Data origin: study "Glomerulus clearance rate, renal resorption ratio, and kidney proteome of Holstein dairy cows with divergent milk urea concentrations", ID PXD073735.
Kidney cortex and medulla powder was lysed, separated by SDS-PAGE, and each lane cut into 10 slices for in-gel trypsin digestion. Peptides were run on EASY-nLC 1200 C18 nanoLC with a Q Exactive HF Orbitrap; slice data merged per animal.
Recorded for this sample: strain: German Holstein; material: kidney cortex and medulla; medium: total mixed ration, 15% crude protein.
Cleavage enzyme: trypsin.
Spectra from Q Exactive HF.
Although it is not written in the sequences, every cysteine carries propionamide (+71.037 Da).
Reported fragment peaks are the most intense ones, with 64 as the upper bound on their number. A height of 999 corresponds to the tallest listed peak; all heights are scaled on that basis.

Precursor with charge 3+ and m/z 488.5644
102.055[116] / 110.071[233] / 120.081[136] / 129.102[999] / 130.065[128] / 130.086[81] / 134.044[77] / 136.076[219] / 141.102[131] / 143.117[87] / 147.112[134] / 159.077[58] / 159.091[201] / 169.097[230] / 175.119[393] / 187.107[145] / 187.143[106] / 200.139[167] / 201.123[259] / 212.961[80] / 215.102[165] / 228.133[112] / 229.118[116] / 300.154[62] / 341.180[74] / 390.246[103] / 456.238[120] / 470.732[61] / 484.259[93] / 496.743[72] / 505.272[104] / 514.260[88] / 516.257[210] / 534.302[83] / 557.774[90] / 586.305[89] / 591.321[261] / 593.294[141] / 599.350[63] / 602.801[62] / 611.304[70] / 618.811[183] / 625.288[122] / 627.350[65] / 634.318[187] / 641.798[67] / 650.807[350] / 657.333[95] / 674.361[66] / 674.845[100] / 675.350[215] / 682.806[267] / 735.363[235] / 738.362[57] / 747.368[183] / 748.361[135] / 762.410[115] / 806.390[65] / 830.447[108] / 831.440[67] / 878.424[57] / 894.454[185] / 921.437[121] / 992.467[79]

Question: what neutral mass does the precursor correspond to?
Applying (m/z − 1.00728) × 3 yields 1462.671 Da.

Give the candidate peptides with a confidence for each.
VDAM(ox)HGVM(ox)GPYVR [almost certain]

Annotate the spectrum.
110.071 imm(H) | 136.076 imm(Y) | 175.119 y1 | 187.107 a2 | 215.102 b2 | 484.259 y9-CH4SO^2 | 516.257 y9^2 | 534.302 y4 | 591.321 y5 | 593.294 y11-CH4SO^2 | 625.288 y11^2 | 650.807 y12-CH4SO^2 | 674.361 y6-CH4SO | 682.806 y12^2 | 738.362 y6 | 830.447 y8-CH4SO | 894.454 y8
Probable co-eluting peptide: IKDIAWTEDSKR (3+), giving 390.246 y3 | 505.272 y4 | 634.318 y5 | 735.363 y6 | 921.437 y7